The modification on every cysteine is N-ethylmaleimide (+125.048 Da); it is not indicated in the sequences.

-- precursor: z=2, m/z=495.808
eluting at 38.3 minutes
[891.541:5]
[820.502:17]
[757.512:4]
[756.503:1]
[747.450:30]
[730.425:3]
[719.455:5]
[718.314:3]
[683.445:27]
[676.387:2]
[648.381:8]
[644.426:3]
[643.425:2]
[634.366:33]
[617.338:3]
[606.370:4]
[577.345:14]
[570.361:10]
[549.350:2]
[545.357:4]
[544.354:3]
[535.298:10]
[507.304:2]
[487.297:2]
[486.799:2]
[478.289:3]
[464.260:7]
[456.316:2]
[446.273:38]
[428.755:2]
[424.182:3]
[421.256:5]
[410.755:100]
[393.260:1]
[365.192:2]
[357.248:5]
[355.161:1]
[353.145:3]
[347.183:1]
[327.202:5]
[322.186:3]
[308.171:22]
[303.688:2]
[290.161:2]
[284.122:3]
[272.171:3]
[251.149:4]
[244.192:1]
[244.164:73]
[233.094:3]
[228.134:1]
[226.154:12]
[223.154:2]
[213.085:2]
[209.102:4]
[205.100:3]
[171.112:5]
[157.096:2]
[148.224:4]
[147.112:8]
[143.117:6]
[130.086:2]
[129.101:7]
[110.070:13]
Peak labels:
y7++ 410.755
y2 244.164
y8++ 446.273
b6 634.366
b7 747.450
y6 683.445
b3 308.171
y7 820.502
H immonium 110.070
y2-H2O 226.154
b5 535.298
y5 570.361
y1 147.112
HLNV internal 464.260
y1-H2O 129.101
a2 143.117
b4 421.256
a7 719.455
LNV internal 327.202
y8 891.541
y3 357.248
b2 171.112
HL internal 251.149
a6 606.370
AH internal 209.102
b6-NH3 617.338
b7-NH3 730.425
AHL internal 322.186
precursor-NH3++ 487.297
b3-H2O 290.161
y4 456.316
precursor-H2O++ 486.799
HL-CO internal 223.154
a5 507.304
y1-NH3 130.086
HLN internal 365.192
LN internal 228.134
a4 393.260
Top hit: VAHLNVLPK
How sure: 99%
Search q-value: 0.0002
Precursor neutral mass: 989.601 Da
Residues the ladder does not order: none

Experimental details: Organisms in this study: Yarrowia lipolytica and Rhodotorula toruloides. The sample: strain: IFO0880; material: cells; method: label-free data-dependent acquisition, Orbitrap Fusion Lumos. Proteins were proteolysed with trypsin. Which fragmentation method? HCD.